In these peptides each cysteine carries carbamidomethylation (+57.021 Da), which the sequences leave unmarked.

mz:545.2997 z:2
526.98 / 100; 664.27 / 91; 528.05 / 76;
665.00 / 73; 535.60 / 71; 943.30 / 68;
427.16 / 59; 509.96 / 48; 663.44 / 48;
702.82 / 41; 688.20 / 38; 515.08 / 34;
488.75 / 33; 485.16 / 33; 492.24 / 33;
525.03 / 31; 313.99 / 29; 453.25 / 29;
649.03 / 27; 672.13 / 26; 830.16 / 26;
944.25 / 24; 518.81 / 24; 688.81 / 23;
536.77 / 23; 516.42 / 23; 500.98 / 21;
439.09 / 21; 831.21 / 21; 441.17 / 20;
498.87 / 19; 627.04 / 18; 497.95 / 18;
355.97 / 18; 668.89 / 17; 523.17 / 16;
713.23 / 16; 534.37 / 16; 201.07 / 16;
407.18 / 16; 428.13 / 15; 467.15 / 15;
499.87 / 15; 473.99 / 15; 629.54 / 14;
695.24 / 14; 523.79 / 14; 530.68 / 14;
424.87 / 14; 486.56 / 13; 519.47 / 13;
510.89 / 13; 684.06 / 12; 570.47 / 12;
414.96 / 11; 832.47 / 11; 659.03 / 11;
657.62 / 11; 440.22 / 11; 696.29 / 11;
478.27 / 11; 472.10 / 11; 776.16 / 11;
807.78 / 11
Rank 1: [Acetyl]-AAEIQQFIK (firm)
Elemental formula: C50H80N12O15
Precursor error: -1.6 ppm
Explained intensity: 21%
Cleavages seen: 7 of 8
Measured neutral mass: 1088.585 Da
Order not shown by the fragments: none
Explained peaks:
943.30	b_8
427.16	b_4
663.44	y_5
488.75	y_8^2+
313.99	b_3
453.25	y_7^2+
830.16	b_7
944.25	b_8 13C
407.18	y_3
428.13	b_4 13C

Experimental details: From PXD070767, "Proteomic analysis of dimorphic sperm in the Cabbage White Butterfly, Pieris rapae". Source species: Pieris rapae rapae. The peptides come from proteins digested with trypsin. Spectra were recorded on Orbitrap Fusion Lumos using CID fragmentation. Expect fragment mass errors of up to 0.5 m/z.